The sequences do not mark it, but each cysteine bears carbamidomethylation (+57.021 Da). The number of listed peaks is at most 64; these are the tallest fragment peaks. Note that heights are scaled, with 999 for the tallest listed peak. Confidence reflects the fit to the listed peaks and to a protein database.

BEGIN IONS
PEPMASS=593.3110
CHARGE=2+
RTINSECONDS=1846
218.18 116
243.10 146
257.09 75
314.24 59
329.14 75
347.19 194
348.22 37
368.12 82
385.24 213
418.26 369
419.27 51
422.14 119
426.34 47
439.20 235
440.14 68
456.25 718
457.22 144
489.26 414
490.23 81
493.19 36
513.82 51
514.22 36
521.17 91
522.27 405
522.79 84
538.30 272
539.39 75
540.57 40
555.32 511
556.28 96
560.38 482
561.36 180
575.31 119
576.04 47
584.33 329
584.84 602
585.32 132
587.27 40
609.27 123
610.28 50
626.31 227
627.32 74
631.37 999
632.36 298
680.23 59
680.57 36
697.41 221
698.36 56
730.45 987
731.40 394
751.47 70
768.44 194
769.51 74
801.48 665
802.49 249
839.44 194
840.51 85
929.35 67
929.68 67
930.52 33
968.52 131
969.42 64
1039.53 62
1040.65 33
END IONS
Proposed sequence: AANQAVAAAAEAK
Reliability: near certain
Alternatives: none
Calculated mass: 1184.6149 Da
Precursor mass error: -6.3 ppm
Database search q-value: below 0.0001
Protein match: Eukaryotic translation initiation factor 3 subunit C (AB1Y20_020245, A0AB34JWN6)
Protein positions: 524-536
Species: Prymnesium parvum
Precursor neutral mass: 1184.607 Da
Order not shown by the fragments: none
Matched peaks: 218.18 -> y2+; 257.09 -> b3+; 329.14 -> y3-H2O+; 347.19 -> y3+; 368.12 -> b4-NH3+; 385.24 -> b4+; 418.26 -> y4+; 419.27 -> y4+ isotope; 439.20 -> b5-NH3+; 440.14 -> b5-NH3+ isotope; 456.25 -> b5+; 457.22 -> b5+ isotope; 489.26 -> y5+; 490.23 -> y5+ isotope; 522.27 -> y11++; 538.30 -> b6-NH3+; 539.39 -> b6-NH3+ isotope; 555.32 -> b6+; 556.28 -> b6+ isotope; 560.38 -> y6+; 561.36 -> y6+ isotope; 584.33 -> p-H2O++; 609.27 -> b7-NH3+; 610.28 -> b7-NH3+ isotope; 626.31 -> b7+; 627.32 -> b7+ isotope; 631.37 -> y7+; 632.36 -> y7+ isotope; 697.41 -> b8+; 698.36 -> b8+ isotope; 730.45 -> y8+; 731.40 -> y8+ isotope; 751.47 -> b9-NH3+; 768.44 -> b9+; 769.51 -> b9+ isotope; 801.48 -> y9+; 802.49 -> y9+ isotope; 839.44 -> b10+; 840.51 -> b10+ isotope; 929.68 -> y10+; 930.52 -> y10+ isotope; 968.52 -> b11+; 969.42 -> b11+ isotope; 1039.53 -> b12+; 1040.65 -> b12+ isotope

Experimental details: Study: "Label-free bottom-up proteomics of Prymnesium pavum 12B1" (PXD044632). Derived from Prymnesium parvum. Recorded for this sample: strain: 12B1; material: lyophilized cell pellet; extract: tryptic peptides (urea/SDS lysate). Enzymatic digestion was performed using trypsin. Run on Orbitrap Fusion, fragmented with CID. Expect fragment mass errors of up to 0.5 m/z.